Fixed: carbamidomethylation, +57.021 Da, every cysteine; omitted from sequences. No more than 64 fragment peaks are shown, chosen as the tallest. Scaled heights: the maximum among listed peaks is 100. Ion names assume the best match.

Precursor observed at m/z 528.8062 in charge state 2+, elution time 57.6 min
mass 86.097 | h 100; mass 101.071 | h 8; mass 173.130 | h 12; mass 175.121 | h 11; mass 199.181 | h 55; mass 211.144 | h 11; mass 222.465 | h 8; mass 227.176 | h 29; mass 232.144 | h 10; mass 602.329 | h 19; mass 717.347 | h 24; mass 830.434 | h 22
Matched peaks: immonium L/I at 86.097, immonium Q at 101.071, y1 at 175.121, a2 at 199.181, b2 at 227.176, y2 at 232.144, y5 at 602.329, y6 at 717.347, y7 at 830.434
Sequence: ILIDQIEGR (75%); LIEVSKDPR (15%); LIDISKDPR (5%)
The fragments do not clearly separate these candidates.
Neutral mass: 1055.598 Da

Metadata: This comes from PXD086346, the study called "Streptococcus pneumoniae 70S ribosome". The analysed material came from Streptococcus pneumoniae TIGR4. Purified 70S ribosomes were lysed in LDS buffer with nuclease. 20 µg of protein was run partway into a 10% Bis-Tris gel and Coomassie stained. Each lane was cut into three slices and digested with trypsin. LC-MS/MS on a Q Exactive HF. Sample details: strain: TIGR4; material: purified 70S ribosome; extract: in-gel trypsin digest, three gel slices. Proteins were cut into peptides with trypsin. MS/MS acquired on Q Exactive HF.